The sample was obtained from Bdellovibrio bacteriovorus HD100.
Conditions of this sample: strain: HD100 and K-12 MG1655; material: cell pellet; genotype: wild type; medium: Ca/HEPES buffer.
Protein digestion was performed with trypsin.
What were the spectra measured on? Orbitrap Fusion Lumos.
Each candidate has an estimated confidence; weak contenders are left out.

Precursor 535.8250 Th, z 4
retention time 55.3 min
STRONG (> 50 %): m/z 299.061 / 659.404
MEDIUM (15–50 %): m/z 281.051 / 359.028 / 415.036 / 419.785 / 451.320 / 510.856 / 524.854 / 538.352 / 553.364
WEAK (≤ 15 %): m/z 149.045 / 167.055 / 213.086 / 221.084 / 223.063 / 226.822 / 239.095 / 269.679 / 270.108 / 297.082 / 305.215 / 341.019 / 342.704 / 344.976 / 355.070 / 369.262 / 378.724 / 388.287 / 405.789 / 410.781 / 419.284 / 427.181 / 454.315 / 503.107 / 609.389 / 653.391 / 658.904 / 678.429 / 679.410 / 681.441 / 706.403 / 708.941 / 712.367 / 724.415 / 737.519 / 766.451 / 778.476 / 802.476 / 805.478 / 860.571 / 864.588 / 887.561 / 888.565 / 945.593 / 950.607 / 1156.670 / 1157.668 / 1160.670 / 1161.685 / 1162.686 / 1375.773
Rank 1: [TMTpro]-K[TMTpro]TPLGPDVDASK[TMTpro]
How sure: 99%
PTMs: a TMTpro tag on the N-terminus, a TMTpro tag on K1 and a TMTpro tag on K12 | Formula: C77[13C]21H165N17[15N]6O28 | Monoisotopic mass: 2139.2721 Da | Matched intensity: 50% | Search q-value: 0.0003 | From protein: ATP-dependent zinc metalloprotease FtsH 1 (ftsH1, Q6MLS7) | Location: 348-359 | Species: Bdellovibrio bacteriovorus | Measured neutral mass: 2139.271 Da | Residues the ladder does not order: P3-L4, P6-D7
Fragment annotation: int. PD (213.09) | y2^2+ (269.68) | int. GPD (270.11) | whole tag (305.22) | b1^2+ (369.26) | b2-H2O^2+ (410.78) | b2^2+ (419.79) | int. PDVD (427.18) | y1 (451.32) | b4^2+ (524.85) | y2 (538.35) | b5^2+ (553.36) | y3 (609.39) | b7^2+ (659.40) | y4-H2O (706.40) | b8^2+ (708.94) | y4 (724.42) | b1 (737.52) | b9^2+ (766.45) | y5-H2O (805.48)